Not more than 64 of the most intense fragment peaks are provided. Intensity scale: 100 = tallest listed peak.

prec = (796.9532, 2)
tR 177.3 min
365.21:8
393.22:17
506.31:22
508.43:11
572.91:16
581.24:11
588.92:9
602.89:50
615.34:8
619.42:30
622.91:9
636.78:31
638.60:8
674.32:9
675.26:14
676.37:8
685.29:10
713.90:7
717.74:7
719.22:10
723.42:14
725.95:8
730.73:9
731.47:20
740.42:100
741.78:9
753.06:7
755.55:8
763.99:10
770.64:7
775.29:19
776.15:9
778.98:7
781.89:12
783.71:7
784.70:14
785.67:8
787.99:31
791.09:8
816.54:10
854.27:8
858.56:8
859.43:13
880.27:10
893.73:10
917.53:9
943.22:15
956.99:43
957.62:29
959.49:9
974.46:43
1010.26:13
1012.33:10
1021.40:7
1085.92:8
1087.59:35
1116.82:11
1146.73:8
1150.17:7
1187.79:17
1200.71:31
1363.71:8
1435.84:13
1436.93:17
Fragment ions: 816.54 [y7], 917.53 [y8], 974.46 [y9], 1087.59 [y10], 1200.71 [y11], 393.22 [b1], 506.31 [b2], 619.42 [b3], 676.37 [b4], 602.89 [b9++], 731.47 [b11++], 959.49 [b7-H2O], 1187.79 [b9-NH3], 787.99 [precursor-H2O++]
Top hit: (tmt)-YLLGTSLARPC(cam)I - secure, 99%
PTMs: a TMT 6/10/11-plex tag on the N-terminus and carbamidomethylation on C11 | Elemental formula: C69[13C]4H122N17[15N]O19S | Calculated mass: 1591.8959 Da | Mass error: -2.5 ppm | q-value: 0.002 | From protein: Argininosuccinate synthase (Ass1, P09034) | Species: Rattus norvegicus | Observed mass: 1591.892 Da | Order taken from the database: S6-R9, P10-C11

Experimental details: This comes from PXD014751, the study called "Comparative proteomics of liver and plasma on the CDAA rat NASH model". Sample origin: Rattus norvegicus. Sample details: strain: Han Wistar (RjHan:WI); time: 12 weeks on diet; diet: CDAA and CSAA animals mixed in one TMT plex. The digest was prepared with trypsin. Mass spectrometer: Orbitrap Fusion Lumos. Fragmentation method: CID. Fragment m/z values are accurate only to about 0.5.